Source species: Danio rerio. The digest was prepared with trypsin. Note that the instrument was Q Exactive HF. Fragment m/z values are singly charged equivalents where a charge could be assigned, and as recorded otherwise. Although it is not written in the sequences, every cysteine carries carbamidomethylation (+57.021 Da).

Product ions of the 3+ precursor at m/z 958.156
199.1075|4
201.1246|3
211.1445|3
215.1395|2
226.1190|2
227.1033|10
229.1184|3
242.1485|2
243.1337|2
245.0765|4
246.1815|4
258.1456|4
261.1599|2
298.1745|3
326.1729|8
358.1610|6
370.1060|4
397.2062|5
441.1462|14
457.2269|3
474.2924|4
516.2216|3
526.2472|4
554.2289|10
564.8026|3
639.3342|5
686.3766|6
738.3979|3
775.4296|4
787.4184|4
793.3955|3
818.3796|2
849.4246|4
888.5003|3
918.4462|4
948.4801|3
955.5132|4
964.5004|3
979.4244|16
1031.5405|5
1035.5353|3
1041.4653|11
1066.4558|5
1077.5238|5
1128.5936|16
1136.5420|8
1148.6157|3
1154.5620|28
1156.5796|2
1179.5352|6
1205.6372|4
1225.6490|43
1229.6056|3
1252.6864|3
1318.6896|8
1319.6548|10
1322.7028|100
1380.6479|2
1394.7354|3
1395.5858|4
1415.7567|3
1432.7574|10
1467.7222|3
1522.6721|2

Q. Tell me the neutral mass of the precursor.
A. 2871.446 Da, i.e. (m/z − 1.00728) × 3.

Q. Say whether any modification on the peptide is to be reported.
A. The answer is no.

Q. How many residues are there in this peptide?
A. It contains 27 residues.

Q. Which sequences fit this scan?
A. AMGQQPGEELLPEVAPPPLMTPDVEVK
Estimated probability: 0.99
Close rivals: nothing close

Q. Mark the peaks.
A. 1322.7028 (y12) | 1225.6490 (y11) | 1154.5620 (b11) | 1128.5936 (y10) | 1041.4653 (b10) | 227.1033 (int PE) | 326.1729 (int PEV) | 1136.5420 (b11-H2O) | 686.3766 (y6) | 1031.5405 (y9) | 397.2062 (int PEVA) | 639.3342 (int PGEELL) | 526.2472 (int PGEEL) | 474.2924 (y4) | 787.4184 (y7) | 246.1815 (y2) | 199.1075 (int TP) | 201.1246 (int EV-CO) | 229.1184 (int EV) | 516.2216 (b5) | 211.1445 (int LP) | 738.3979 (y14-NH3^2) | 564.8026 (y10^2) | 226.1190 (int QP) | 243.1337 (int EL) | 215.1395 (int EL-CO) | 1380.6479 (b13)